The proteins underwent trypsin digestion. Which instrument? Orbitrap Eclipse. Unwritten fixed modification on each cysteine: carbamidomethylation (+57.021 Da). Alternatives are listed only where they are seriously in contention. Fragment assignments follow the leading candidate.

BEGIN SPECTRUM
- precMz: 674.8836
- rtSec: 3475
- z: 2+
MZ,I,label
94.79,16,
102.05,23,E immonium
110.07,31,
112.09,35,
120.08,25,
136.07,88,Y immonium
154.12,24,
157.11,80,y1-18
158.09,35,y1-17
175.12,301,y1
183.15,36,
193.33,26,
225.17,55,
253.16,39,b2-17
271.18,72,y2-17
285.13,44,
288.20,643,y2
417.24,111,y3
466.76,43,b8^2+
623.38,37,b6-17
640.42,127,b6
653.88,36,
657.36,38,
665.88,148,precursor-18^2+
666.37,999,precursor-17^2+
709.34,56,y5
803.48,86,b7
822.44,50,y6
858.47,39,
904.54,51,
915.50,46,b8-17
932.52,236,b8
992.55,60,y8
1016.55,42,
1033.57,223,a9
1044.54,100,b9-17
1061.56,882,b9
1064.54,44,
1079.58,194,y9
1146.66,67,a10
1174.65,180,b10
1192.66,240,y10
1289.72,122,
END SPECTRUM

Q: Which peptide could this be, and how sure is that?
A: RISGLIYEEIR - 0.99